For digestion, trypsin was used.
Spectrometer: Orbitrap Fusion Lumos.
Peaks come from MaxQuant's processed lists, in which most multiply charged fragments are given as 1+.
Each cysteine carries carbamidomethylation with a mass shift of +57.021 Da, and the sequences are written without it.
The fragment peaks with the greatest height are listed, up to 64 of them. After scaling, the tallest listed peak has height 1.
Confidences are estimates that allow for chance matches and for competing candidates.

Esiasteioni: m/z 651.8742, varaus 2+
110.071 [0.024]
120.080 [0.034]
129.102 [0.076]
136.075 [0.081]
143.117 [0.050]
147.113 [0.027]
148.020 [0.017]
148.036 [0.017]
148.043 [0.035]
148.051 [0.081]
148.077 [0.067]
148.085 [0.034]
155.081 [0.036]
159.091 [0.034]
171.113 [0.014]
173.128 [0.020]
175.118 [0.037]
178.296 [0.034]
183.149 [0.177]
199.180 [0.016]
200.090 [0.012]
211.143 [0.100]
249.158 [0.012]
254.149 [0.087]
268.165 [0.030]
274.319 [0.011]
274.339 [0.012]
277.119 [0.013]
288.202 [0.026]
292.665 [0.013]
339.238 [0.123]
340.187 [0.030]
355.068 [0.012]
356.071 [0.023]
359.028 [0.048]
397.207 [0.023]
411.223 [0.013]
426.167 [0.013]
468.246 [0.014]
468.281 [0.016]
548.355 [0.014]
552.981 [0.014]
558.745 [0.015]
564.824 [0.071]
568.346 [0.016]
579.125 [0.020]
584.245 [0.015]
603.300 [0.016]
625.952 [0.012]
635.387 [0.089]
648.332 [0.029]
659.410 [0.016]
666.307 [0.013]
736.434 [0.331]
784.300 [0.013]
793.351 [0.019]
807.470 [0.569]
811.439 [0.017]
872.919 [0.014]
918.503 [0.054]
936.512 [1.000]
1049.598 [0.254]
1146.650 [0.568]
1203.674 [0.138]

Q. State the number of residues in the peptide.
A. It contains 12 residues.

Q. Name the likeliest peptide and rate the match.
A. {"VGPIEATSFILR": "very high"}

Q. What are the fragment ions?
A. 936.512 -> y8; 807.470 -> y7; 1146.650 -> y10; 736.434 -> y6; 1049.598 -> y9; 183.149 -> int. PI-CO; 1203.674 -> y11; 211.143 -> int. PI; 635.387 -> y5; 254.149 -> b3; 129.102 -> a2; 564.824 -> y10-H2O++; 918.503 -> y8-H2O; 175.118 -> y1; 155.081 -> int. GP; 120.080 -> Imm-F; 268.165 -> int. GPI; 340.187 -> int. PIE; 288.202 -> y2; 397.207 -> int. GPIE; 548.355 -> y4; 411.223 -> int. PIEA

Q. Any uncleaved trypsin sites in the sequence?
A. Zero.

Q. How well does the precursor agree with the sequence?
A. That is an error of -0.4 ppm, since the calculated m/z is 651.8744.